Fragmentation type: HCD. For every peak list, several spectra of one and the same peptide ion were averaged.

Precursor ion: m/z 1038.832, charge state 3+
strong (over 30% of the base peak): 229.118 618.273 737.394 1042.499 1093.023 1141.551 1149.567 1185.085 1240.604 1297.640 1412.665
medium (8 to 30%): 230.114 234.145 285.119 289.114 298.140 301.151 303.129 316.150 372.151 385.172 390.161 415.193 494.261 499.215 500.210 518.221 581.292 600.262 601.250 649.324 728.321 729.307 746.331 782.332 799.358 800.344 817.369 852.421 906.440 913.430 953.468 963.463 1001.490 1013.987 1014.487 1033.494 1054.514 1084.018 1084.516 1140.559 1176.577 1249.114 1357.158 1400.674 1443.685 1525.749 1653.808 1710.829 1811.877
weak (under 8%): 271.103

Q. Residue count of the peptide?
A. It has 31 residues.

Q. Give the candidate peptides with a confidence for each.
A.
1. DLSSNTQALTGTNTGGAIDGVSTTDRSPYSK | very strong, 99%

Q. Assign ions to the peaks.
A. 229.118 b2, 230.114 internal TQ, 234.145 y2, 271.103 internal SSN-18, 285.119 internal SNT-18, 289.114 internal SSN, 298.140 b3-18, 301.151 internal TQA, 303.129 internal SNT, 316.150 b3, 385.172 b4-18, 390.161 internal SSNT, 415.193 internal NTQA, 494.261 y4, 499.215 b5-18, 581.292 y5, 600.262 b6-18, 601.250 b6-17, 618.273 b6, 649.324 y12^2, 728.321 b7-18, 729.307 b7-17, 737.394 y6, 746.331 b7, 799.358 b8-18, 800.344 b8-17, 817.369 b8, 852.421 y7, 906.440 y18^2, 913.430 b9-17, 953.468 y8, 963.463 y19^2, 1013.987 y20^2, 1014.487 y20^2 iso1, 1033.494 y21-18^2, 1042.499 y21^2, 1054.514 y9, 1084.018 y22-18^2, 1084.516 y22-17^2, 1093.023 y22^2, 1140.559 y23-18^2, 1141.551 y10, 1149.567 y23^2, 1176.577 y24-17^2, 1185.085 y24^2, 1249.114 y25^2, 1297.640 y12, 1412.665 y13, 1443.685 y29^2, 1525.749 y14, 1653.808 y16, 1710.829 y17, 1811.877 y18

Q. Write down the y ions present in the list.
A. y2, y4, y5, y6, y7, y8, y9, y10, y12, y13, y14, y16, y17, y18, y19, y20, y21, y22, y23, y24, y25 and y29.

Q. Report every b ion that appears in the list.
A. b2, b3, b6, b7 and b8.